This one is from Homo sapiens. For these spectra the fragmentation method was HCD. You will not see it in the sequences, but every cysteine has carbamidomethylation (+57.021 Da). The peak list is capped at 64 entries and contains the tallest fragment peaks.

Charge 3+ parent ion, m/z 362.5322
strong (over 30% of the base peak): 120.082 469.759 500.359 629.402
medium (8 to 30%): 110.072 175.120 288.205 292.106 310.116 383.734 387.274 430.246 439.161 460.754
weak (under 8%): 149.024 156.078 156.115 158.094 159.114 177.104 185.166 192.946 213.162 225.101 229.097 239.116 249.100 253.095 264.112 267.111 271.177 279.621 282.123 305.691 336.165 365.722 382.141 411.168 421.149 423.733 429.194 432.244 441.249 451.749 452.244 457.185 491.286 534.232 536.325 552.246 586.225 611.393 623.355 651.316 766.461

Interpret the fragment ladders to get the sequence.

Since the precursor at m/z 362.5322 has charge 3+, its neutral mass is 1084.575 Da.

Here is the y series, read from the C-terminus and starting from water plus a proton (19.018):
y1 175.120: +156.102 = R
y2 288.205: +113.085 = L/I
y3 387.274: +99.069 = V
y4 500.359: +113.085 = L/I
y5 629.402: +129.043 = E
y6 766.461: +137.059 = H
Intact peptide (MH+) less the final y ion: 319.12 = a gap of unknown composition

b series, reading in from the N-terminus, initial value a proton (1.007):
b ion 457.185: +456.178 = a gap of unknown composition
b ion 586.225: +129.040 = E

The steps fix [gap 319.12]HELVLR, where a mass stands for residues that they leave open. Read L as L or I.

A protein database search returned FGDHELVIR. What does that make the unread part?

319.12 = FGD (calculated 319.117)
Whole peptide: calculated 1084.567 Da, measured 1084.575.

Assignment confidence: 99%
Fragment ions: {"120.082": "Imm-F", "629.402": "y5", "469.759": "y8++", "500.359": "y4", "383.734": "y6++", "110.072": "Imm-H", "175.120": "y1", "387.274": "y3", "460.754": "y8-H2O++", "288.205": "y2", "310.116": "internal-GDH", "439.161": "internal-GDHE", "271.177": "y2-NH3", "441.249": "y7++", "253.095": "internal-DH", "267.111": "internal-HE", "611.393": "y5-H2O", "766.461": "y6", "457.185": "b4", "586.225": "b5", "432.244": "y7-H2O++", "429.194": "a4", "213.162": "internal-LV", "158.094": "y1-NH3", "185.166": "internal-LV-CO", "177.104": "a2", "225.101": "internal-DH-CO", "249.100": "internal-HE-H2O", "229.097": "b4++", "239.116": "internal-HE-CO"}